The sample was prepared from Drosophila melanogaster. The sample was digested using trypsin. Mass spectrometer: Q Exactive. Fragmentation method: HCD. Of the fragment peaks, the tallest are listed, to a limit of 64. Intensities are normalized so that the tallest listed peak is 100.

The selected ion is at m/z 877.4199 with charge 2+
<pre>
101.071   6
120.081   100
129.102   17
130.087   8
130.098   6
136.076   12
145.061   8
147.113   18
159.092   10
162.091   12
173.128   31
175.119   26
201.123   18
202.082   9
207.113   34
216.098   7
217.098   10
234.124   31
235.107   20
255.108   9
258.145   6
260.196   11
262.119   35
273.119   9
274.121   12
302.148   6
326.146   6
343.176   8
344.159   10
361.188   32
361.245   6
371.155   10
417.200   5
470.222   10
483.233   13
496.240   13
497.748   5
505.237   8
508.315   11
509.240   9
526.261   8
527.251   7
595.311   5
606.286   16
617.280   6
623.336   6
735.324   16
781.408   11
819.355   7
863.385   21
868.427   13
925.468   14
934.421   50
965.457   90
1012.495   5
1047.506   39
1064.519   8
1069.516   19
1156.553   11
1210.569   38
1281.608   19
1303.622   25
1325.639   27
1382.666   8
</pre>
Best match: SLGNTAYLAQETSQDR
Assignment confidence: 99%
Mods: none
Formula: C72H116N22O29
Calculated monoisotopic mass: 1752.8279 Da
Error: -1.5 ppm
Protein match: Mediator of RNA polymerase II transcription subunit 27 (MED27, Q9VNG0)
Species: Drosophila melanogaster
Observed mass: 1752.825 Da
Specificity: one end was not made by the enzyme
Stretches of unproven order: S1-L2, S13-D15
Assignments: 934.421 = y8 | 1047.506 = y9 | 1210.569 = y10 | 173.128 = a2 | 175.119 = y1 | 863.385 = y7 | 1281.608 = y11 | 201.123 = b2 | 606.286 = y5 | 735.324 = y6 | 136.076 = imm(Y) | 344.159 = int(GNTA) | 273.119 = y2-NH3 | 1382.666 = y12 | 526.261 = b6-H2O | 505.237 = y4 | 527.251 = b6-NH3 | 258.145 = b3 | 101.071 = imm(Q)